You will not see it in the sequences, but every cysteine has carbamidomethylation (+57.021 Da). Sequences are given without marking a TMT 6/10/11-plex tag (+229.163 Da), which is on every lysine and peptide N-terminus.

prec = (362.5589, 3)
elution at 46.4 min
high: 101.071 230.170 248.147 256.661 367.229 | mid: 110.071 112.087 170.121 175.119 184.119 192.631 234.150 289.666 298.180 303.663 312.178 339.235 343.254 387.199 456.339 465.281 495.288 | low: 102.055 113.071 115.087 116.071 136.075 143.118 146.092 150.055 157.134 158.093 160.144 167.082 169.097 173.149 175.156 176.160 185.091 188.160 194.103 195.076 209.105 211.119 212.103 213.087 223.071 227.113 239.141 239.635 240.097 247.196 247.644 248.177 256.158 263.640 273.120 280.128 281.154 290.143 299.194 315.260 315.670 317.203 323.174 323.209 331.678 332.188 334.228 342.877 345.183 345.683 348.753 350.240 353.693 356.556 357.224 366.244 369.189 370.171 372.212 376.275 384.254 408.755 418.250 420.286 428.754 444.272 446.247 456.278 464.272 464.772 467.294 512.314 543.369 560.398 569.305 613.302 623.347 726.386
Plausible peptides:
  LLSRPDR - 0.98
Error: -0.7 ppm
Source protein: Inter-alpha-trypsin inhibitor heavy chain H4 (ITIH4, Q3T052)
Species: Bos taurus
Observed mass: 1084.655 Da
Cleavage: one end was not made by the enzyme
Annotation:
- 112.087: immonium R-NH3
- 158.093: y1-NH3
- 175.119: y1
- 194.103: y3++
- 230.170: tag ion
- 263.640: y4-NH3++
- 273.120: y2-NH3
- 290.143: y2
- 315.260: a1
- 315.670: y5++
- 343.254: b1
- 350.240: b4++
- 356.556: p-H2O+++
- 369.189: y3-H2O
- 370.171: y3-NH3
- 372.212: y6++
- 387.199: y3
- 456.278: b6++
- 456.339: b2
- 543.369: b3
- 613.302: y5-NH3
- 726.386: y6-NH3

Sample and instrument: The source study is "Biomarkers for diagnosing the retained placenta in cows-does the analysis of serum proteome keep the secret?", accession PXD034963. The sample analysed here came from Bos taurus. The study asked whether the serum proteome of dairy cows reveals biomarkers of retained placenta. Serum collected 12-24 h after calving from 9 cows with retained placenta and 6 with physiologic puerperium was compared by TMT-labelled LC-MS/MS, with each run holding five samples plus a pooled internal standard. For digestion, trypsin was used. For these measurements the instrument was Q Exactive.